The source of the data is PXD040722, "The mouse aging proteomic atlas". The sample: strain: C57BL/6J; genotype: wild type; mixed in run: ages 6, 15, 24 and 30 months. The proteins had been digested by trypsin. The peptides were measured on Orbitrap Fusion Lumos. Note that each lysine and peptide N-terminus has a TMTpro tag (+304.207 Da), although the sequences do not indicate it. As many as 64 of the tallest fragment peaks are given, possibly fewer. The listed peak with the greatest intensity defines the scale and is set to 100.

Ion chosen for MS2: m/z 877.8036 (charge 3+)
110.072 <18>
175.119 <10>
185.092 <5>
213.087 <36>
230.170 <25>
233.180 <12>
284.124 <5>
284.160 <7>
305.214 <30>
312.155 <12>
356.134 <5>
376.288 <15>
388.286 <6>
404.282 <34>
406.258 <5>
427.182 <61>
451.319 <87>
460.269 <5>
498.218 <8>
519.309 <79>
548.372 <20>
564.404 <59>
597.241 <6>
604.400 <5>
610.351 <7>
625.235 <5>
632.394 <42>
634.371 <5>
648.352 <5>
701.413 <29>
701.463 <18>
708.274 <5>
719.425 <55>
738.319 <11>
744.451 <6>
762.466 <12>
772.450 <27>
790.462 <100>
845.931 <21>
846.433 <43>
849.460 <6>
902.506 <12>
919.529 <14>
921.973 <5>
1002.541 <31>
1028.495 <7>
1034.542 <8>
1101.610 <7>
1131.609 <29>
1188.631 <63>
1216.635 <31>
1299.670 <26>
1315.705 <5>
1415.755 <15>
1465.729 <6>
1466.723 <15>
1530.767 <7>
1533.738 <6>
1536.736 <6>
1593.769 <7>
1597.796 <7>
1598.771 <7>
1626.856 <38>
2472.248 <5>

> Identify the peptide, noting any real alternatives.
#1 VDISAPDVDVQGPDW(diox)HLK (prob. 90%)

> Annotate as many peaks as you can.
m/z 110.072: imm. H
m/z 185.092: internal-PD-CO
m/z 213.087: internal-PD
m/z 284.124: internal-APD
m/z 305.214: cleaved tag
m/z 312.155: internal-PDV
m/z 356.134: internal-W(diox)H
m/z 376.288: a1
m/z 404.282: b1
m/z 427.182: internal-PDVD
m/z 451.319: y1
m/z 460.269: y4^2
m/z 519.309: b2
m/z 564.404: y2
m/z 604.400: a3
m/z 632.394: b3
m/z 701.413: b4-H2O
m/z 701.463: y3
m/z 719.425: b4
m/z 762.466: a5
m/z 772.450: b5-H2O
m/z 790.462: b5
m/z 902.506: y4-NH3
m/z 919.529: y4
m/z 1002.541: b7
m/z 1101.610: b8
m/z 1131.609: y6
m/z 1188.631: y7
m/z 1216.635: b9
m/z 1299.670: y8-NH3
m/z 1315.705: b10
m/z 1415.755: y9

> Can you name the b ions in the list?
b1, b2, b3, b4, b5, b7, b8, b9 and b10.

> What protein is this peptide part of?
AHNAK nucleoprotein (Ahnak, E9Q616), residues 1235 to 1252.

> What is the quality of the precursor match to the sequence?
The expected m/z is 877.8019, making the error +2.0 ppm.

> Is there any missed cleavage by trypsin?
There are none.